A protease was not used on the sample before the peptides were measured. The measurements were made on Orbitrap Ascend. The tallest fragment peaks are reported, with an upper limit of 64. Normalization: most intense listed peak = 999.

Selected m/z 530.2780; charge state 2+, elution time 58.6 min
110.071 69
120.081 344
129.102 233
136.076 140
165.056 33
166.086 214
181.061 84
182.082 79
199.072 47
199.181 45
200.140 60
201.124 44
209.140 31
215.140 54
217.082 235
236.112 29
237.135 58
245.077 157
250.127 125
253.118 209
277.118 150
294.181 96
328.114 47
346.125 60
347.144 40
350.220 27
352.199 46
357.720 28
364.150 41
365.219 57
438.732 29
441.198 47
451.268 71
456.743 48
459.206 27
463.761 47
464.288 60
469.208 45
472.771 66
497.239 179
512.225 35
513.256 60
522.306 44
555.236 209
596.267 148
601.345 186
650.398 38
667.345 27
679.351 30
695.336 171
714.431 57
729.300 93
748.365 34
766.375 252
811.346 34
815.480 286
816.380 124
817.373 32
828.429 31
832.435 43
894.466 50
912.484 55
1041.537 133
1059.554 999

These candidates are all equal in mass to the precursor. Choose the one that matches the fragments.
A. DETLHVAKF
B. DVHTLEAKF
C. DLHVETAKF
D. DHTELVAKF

A, sequence DETLHVAKF. Matching the b and y ions to the spectrum gives 15 for A, 7 for B, 7 for C and 9 for D.

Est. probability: 99%
Peak identities: immonium H at 110.071 | immonium F at 120.081 | y1 at 166.086 | int. AK at 200.140 | int. HV-CO at 209.140 | int. TL at 215.140 | a2 at 217.082 | int. HV at 237.135 | b2 at 245.077 | y2 at 294.181 | b3-H2O at 328.114 | b3 at 346.125 | int. LHV at 350.220 | int. TLH at 352.199 | y6(2+) at 357.720 | y3 at 365.219 | b8-H2O(2+) at 438.732 | b4-H2O at 441.198 | int. TLHV at 451.268 | b4 at 459.206 | y8-H2O(2+) at 463.761 | y4 at 464.288 | b5 at 596.267 | y5 at 601.345 | a6 at 667.345 | b6 at 695.336 | y6 at 714.431 | b7-H2O at 748.365 | b7 at 766.375 | y7 at 815.480 | b8 at 894.466 | parent at 1059.554